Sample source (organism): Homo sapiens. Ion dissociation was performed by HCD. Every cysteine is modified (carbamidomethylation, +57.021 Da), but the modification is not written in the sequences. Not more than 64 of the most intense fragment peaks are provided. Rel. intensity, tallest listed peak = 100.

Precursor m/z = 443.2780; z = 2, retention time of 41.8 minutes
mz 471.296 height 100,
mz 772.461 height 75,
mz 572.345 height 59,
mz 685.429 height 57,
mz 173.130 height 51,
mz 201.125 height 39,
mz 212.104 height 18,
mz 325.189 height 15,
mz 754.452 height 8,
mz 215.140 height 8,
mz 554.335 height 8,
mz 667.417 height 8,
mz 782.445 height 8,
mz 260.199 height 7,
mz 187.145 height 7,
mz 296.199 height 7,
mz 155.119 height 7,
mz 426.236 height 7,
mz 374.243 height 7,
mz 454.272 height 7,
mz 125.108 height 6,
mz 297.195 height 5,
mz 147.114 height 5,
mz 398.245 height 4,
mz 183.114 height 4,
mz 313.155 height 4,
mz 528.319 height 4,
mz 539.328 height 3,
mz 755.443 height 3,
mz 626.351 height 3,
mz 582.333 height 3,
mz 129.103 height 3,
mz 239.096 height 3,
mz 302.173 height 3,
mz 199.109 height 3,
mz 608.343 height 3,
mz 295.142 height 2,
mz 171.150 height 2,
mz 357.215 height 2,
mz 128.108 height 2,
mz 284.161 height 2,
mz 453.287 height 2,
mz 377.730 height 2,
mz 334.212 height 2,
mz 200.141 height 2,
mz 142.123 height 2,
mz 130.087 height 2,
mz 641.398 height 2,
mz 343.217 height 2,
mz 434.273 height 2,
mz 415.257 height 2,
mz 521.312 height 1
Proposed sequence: LSITPNIK, probability 0.99
Mods: none
Elemental formula: C40H72N10O12
Theoretical neutral mass: 884.5331 Da
Share of listed intensity explained: 90%
Cleavages seen: 7 of 7
Measured neutral mass: 884.541 Da
Order not shown by the fragments: none
Explained peaks:
mz 471.296 height 100 assignment y(4),
mz 772.461 height 75 assignment y(7),
mz 572.345 height 59 assignment y(5),
mz 685.429 height 57 assignment y(6),
mz 173.130 height 51 assignment a(2),
mz 201.125 height 39 assignment b(2),
mz 212.104 height 18 assignment internal PN,
mz 325.189 height 15 assignment internal PNI,
mz 754.452 height 8 assignment y(7)-H2O,
mz 215.140 height 8 assignment internal IT,
mz 554.335 height 8 assignment y(5)-H2O,
mz 667.417 height 8 assignment y(6)-H2O,
mz 782.445 height 8 assignment unassigned,
mz 260.199 height 7 assignment y(2),
mz 187.145 height 7 assignment internal IT-CO,
mz 296.199 height 7 assignment b(3)-H2O,
mz 155.119 height 7 assignment unassigned,
mz 426.236 height 7 assignment internal ITPN,
mz 374.243 height 7 assignment y(3),
mz 454.272 height 7 assignment y(4)-NH3,
mz 125.108 height 6 assignment unassigned,
mz 297.195 height 5 assignment unassigned,
mz 147.114 height 5 assignment y(1),
mz 398.245 height 4 assignment unassigned,
mz 183.114 height 4 assignment b(2)-H2O,
mz 313.155 height 4 assignment internal TPN,
mz 528.319 height 4 assignment unassigned,
mz 539.328 height 3 assignment unassigned,
mz 755.443 height 3 assignment unassigned,
mz 626.351 height 3 assignment b(6),
mz 582.333 height 3 assignment unassigned,
mz 129.103 height 3 assignment y(1)-H2O,
mz 239.096 height 3 assignment unassigned,
mz 302.173 height 3 assignment internal SIT,
mz 199.109 height 3 assignment internal TP,
mz 608.343 height 3 assignment b(6)-H2O,
mz 295.142 height 2 assignment internal TPN-H2O,
mz 171.150 height 2 assignment unassigned,
mz 357.215 height 2 assignment y(3)-NH3,
mz 128.108 height 2 assignment unassigned,
mz 284.161 height 2 assignment internal SIT-H2O,
mz 453.287 height 2 assignment y(4)-H2O,
mz 377.730 height 2 assignment y(7)-H2O++,
mz 334.212 height 2 assignment y(6)-H2O++,
mz 200.141 height 2 assignment unassigned,
mz 142.123 height 2 assignment unassigned,
mz 130.087 height 2 assignment y(1)-NH3,
mz 641.398 height 2 assignment unassigned,
mz 343.217 height 2 assignment y(6)++,
mz 434.273 height 2 assignment p-H2O++,
mz 415.257 height 2 assignment b(4),
mz 521.312 height 1 assignment unassigned